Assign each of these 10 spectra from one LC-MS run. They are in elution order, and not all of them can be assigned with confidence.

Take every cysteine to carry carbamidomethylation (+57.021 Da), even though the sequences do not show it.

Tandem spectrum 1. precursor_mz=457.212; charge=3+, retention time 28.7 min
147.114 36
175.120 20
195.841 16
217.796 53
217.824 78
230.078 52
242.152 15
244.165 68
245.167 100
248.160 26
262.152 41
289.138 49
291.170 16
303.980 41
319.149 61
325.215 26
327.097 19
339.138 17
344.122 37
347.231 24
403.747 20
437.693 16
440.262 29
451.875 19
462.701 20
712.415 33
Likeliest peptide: unidentified

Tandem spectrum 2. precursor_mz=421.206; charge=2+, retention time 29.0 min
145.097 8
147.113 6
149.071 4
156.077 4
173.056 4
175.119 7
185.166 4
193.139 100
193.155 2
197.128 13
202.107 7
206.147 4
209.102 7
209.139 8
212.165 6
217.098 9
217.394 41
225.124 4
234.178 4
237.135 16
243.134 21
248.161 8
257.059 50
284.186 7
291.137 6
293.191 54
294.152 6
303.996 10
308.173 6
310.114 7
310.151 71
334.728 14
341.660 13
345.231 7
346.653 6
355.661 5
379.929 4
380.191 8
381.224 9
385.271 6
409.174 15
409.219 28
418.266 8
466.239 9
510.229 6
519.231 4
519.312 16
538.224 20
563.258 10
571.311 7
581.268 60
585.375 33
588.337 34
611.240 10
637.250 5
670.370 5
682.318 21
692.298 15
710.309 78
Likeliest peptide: TAHVGDEL (possible)
Fragment matches: a2 (145.097) | y2-H2O (243.134) | b6^2+ (291.137) | int AHV (308.173) | b3 (310.151) | b7-H2O^2+ (346.653) | b7^2+ (355.661) | a4 (381.224) | b4 (409.219) | b5 (466.239) | b6-H2O (563.258) | b6 (581.268) | a7 (682.318) | b7-H2O (692.298) | b7 (710.309)

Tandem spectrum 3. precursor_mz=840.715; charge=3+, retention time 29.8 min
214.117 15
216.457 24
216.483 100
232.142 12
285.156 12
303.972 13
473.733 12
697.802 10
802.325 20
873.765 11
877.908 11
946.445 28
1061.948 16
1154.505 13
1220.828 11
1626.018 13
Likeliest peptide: VNALDTDGEGDKETEPSTGEQATR (possible)
Fragment matches: b2 (214.117) | b3 (285.156) | y9^2+ (473.733) | y9 (946.445) | y20^2+ (1061.948)

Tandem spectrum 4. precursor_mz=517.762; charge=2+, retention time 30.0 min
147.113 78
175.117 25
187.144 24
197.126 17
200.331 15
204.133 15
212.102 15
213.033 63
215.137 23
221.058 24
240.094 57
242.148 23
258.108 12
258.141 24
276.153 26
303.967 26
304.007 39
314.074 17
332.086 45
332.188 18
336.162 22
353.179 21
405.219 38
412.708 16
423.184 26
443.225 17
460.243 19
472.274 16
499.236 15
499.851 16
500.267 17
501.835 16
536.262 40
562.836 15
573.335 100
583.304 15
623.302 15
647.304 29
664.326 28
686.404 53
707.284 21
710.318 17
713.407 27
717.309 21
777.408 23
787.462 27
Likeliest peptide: EQLQLM(ox)EK (probable)
Modifications: oxidation on M6
Order not shown by the fragments: E1-Q2
Fragment matches: y1 (147.113) | b2-H2O (240.094) | b2 (258.108) | y2-H2O (258.141) | y2 (276.153) | b3-H2O (353.179) | y3 (423.184) | y4-CH4SO (472.274) | y4 (536.262) | y5-NH3 (647.304) | y5 (664.326) | y6-CH4SO (713.407) | y6 (777.408)

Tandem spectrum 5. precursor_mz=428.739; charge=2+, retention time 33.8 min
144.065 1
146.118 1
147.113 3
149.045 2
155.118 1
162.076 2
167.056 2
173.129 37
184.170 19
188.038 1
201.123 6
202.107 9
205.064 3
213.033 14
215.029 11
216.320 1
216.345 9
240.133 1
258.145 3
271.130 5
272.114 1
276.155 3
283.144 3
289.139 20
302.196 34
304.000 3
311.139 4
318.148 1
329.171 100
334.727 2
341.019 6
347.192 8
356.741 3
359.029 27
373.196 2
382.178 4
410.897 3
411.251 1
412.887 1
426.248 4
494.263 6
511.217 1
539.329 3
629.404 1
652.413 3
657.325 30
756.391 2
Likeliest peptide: GM(ox)IIGPPR (possible)
Fragment matches: b2 (205.064) | b3 (318.148) | y4 (426.248) | y5 (539.329) | y6 (652.413)
Likely interfering peptide: TVYFAEK (2+, m/z 429.22): y1 (147.113) | b2 (201.123) | y2 (276.155) | y3 (347.192) | y4 (494.263) | y5 (657.325) | y6 (756.391)

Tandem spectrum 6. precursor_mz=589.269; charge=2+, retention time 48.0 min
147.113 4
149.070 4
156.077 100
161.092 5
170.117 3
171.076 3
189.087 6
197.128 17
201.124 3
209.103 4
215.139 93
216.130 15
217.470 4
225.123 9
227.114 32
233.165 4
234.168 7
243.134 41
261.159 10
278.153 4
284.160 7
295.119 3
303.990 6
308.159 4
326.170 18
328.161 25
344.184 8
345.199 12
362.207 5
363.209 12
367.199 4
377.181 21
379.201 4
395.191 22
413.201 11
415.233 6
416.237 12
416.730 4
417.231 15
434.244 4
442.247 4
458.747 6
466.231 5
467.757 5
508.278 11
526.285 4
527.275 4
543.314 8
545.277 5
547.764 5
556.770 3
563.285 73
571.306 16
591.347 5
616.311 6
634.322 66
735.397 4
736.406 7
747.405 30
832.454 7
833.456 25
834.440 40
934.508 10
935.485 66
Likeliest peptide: unassigned
A peptide near this m/z would explain some peaks: EITSLAPSTMK (2+, m/z 589.31): y1 (147.113) | b2 (243.134) | y2 (278.153) | b3 (344.184) | y3 (379.201) | y4 (466.231) | y5 (563.285) | y6 (634.322) | y7 (747.405) | y8 (834.440) | y9 (935.485)

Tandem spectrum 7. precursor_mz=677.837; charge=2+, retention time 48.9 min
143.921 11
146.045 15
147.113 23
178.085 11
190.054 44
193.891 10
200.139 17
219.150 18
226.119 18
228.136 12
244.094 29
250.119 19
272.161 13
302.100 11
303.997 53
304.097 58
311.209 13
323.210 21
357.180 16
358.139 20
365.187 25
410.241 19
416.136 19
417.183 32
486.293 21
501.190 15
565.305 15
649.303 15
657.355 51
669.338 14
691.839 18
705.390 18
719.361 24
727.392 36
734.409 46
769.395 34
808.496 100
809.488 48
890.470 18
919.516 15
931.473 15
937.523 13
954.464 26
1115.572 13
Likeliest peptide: LGTEGQGFSIAM(ox)K (likely)
Fragment matches: y1 (147.113) | b3 (272.161) | y3 (365.187) | y5 (565.305) | y7-CH4SO (705.390) | y7 (769.395) | y9-CH4SO (890.470) | y9 (954.464)

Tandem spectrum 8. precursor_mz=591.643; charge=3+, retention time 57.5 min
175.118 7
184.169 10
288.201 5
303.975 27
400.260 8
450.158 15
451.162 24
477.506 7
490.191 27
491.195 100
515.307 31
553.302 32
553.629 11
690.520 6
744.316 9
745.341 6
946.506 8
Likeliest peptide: DRDELDTEREIILR (probable)
Modifications: none
Order not shown by the fragments: R2-D6, T7-E8, R9-I12
Fragment matches: y1 (175.118) | y2 (288.201) | y6^2+ (400.260) | y8^2+ (515.307) | y13^3+ (553.302) | b6 (744.316)

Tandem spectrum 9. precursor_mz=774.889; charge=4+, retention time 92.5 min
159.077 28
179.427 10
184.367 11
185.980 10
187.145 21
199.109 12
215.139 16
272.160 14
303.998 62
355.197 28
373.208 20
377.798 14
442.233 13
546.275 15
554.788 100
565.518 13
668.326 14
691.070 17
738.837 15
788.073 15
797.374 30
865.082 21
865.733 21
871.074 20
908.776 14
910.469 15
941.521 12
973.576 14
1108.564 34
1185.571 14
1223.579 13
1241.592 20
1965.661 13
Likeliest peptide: not identified

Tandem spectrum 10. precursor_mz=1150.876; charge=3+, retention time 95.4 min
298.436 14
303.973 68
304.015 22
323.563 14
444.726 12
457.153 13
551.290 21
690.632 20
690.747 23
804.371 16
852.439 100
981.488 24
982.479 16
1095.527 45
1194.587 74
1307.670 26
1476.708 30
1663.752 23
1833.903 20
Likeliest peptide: no peptide assigned

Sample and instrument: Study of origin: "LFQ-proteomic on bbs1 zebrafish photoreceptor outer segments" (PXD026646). Source species: Danio rerio. Study of the role of Bbs1/BBSome in zebrafish photoreceptor outer segment protein composition. Outer segments were mechanically isolated and sucrose-gradient enriched from adult (5 month) zygotic bbs1 mutants and wild-type sibling controls (4 pooled samples each) and analysed by label-free quantitative proteomics. Sample conditions: material: photoreceptor outer segments (retina); genotype: wild type sibling; time: adult, 5 months; extract: sucrose gradient enriched outer segments. For digestion, trypsin was used. Instrument: Q Exactive HF; fragmentation: HCD.